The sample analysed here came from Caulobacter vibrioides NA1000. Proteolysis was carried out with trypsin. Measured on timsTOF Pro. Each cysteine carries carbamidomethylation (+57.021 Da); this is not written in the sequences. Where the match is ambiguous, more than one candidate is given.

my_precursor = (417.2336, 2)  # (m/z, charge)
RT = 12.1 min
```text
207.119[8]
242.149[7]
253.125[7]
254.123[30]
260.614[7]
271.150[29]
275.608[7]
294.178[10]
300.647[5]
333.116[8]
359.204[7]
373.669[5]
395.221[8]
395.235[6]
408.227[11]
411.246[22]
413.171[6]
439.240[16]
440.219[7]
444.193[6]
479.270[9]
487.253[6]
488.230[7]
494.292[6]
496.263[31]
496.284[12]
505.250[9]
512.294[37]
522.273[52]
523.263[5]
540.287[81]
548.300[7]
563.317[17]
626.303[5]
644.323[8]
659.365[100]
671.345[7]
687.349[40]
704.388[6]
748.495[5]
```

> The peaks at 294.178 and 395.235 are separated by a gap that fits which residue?
The match is threonine (T): gap 101.057, residue mass 101.048.

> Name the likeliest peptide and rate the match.
  NRPATFK | 98%

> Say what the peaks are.
  254.12 b2-NH3+
  271.15 b2+
  294.18 y2+
  395.24 y3+
  408.23 precursor-H2O++
  411.25 a4+
  439.24 b4+
  512.29 a5+
  522.27 b5-H2O+
  523.26 b5-NH3+
  540.29 b5+
  563.32 y5+
  659.37 a6+
  687.35 b6+

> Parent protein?
DUF962 domain-containing protein (CCNA_03266, A0A0H3CEF9), residues 79 to 85.

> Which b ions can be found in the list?
b2, b4, b5 and b6.